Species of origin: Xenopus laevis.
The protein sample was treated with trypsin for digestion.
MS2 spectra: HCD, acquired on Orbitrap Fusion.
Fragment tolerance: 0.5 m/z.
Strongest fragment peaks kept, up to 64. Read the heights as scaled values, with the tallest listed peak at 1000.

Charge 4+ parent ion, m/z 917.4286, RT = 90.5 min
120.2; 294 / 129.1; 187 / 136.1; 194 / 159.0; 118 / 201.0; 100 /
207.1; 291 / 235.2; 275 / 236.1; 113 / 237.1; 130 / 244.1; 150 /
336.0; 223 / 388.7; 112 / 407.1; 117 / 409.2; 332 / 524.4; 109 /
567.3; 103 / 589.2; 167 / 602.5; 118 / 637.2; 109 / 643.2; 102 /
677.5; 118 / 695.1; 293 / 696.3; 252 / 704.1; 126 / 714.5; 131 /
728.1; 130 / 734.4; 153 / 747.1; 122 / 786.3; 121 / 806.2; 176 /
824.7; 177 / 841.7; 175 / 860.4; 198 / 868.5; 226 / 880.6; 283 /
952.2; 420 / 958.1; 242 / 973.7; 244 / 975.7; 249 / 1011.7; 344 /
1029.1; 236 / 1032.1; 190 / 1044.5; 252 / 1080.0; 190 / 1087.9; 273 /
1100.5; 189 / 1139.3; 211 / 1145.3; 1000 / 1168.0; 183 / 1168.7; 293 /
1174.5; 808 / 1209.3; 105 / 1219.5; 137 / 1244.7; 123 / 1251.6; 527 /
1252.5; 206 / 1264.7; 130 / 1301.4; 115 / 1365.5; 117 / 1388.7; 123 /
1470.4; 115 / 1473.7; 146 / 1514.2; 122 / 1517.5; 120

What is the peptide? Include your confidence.
FSGDLDNMTSREDLHALFQTHGEIEWIDFSR
P(correct): 99%

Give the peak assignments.
y3+ = 409.2 | y4+ = 524.4 | y5+ = 637.2 | y10+ = 1251.6 | y11+ = 1388.7 | y11++ = 695.1 | y18++ = 1100.5 | y24+++ = 973.7 | y25+++ = 1011.7 | y27+++ = 1087.9 | y29+++ = 1145.3 | b2+ = 235.2 | b4+ = 407.1 | b12++ = 677.5 | y2-H2O+ = 244.1 | a2+ = 207.1 | b21+++ or y6-NH3+ = 806.2 | b17++ or y7+ = 952.2 | imm. F = 120.2 | imm. W = 159.0 | y10+ isotope = 1252.5

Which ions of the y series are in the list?
y3, y4, y5, y10, y11, y18, y24, y25, y27 and y29.

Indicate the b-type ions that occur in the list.
b2, b4 and b12.

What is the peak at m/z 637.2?
The peak at m/z 637.2 comes from y5+, that is, the last 5 residues (IDFSR), charge 1+.

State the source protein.
Lupus La protein homolog B (ssb-b, P28049), residues 235 to 265 (other genes whose proteins hold it: 2).